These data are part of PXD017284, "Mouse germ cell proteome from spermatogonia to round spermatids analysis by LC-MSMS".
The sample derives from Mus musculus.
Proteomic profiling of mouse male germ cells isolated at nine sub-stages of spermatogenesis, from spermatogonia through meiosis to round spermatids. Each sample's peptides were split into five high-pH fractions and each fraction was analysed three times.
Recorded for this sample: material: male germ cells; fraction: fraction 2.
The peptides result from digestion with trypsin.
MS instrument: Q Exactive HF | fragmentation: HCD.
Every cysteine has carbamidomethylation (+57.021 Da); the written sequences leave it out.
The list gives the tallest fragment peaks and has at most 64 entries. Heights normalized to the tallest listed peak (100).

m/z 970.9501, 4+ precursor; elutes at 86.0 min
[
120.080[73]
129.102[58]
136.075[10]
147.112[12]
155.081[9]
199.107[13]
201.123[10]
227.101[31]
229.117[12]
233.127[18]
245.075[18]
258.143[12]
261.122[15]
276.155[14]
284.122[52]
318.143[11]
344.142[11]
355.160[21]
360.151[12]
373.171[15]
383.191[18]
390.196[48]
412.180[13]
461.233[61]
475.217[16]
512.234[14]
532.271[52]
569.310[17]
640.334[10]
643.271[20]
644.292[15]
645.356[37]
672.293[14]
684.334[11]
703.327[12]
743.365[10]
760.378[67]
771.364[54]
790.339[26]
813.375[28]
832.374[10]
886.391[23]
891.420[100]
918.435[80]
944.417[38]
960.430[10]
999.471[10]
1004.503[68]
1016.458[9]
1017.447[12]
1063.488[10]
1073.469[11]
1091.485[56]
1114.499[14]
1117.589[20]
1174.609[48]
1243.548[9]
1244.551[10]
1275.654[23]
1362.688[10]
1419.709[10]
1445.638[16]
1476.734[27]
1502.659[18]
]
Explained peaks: 891.420 (y8) | 120.080 (immonium F) | 1004.503 (y9) | 760.378 (y7) | 461.233 (y4) | 129.102 (y1-H2O) | 1091.485 (b9) | 284.122 (int PEG) | 532.271 (y5) | 390.196 (y3) | 1174.609 (y11) | 944.417 (b8) | 645.356 (y6) | 227.101 (int PE) | 813.375 (b7) | 1476.734 (y15) | 1275.654 (y12) | 355.160 (int PEGA) | 1117.589 (y10) | 643.271 (int PAVDEM) | 245.075 (int DE) | 233.127 (int PY-CO) | 383.191 (int PAVD) | 1502.659 (b14) | 569.310 (b5) | 475.217 (int PYVD) | 1445.638 (b13) | 373.171 (y3-NH3) | 261.122 (int PY) | 276.155 (y2) | 512.234 (int PAVDE) | 199.107 (int PE-CO) | 412.180 (int PEGAG) | 258.143 (y2-H2O) | 703.327 (int PYVDLD) | 229.117 (int DL) | 147.112 (y1) | 1073.469 (b9-H2O) | 344.142 (int VDE) | 684.334 (b6) | 318.143 (int GPY) | 1419.709 (y14) | 201.123 (int DL-CO) | 1063.488 (a9) | 1362.688 (y13) | 136.075 (immonium Y) | 155.081 (int GP)
Matches:
  (ac)-MKPAVDEMFPEGAGPYVDLDEAGGSTGLLMDLAANEK	very likely
  MK(ac)PAVDEMFPEGAGPYVDLDEAGGSTGLLMDLAANEK	long shot
Formula: C168H262N40O59S3; Monoisotopic mass: 3879.7893 Da; Mass error: -4.6 ppm; Intensity explained: 80%; Cleavages seen: 22 of 36; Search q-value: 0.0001; Protein match: COP9 signalosome complex subunit 9 (Cops9, Q3U898); Location: 1-37; Protein's organism: Mus musculus; Precursor neutral mass: 3879.771 Da; Order not shown by the fragments: M1-V5, P10-A13, P15-A22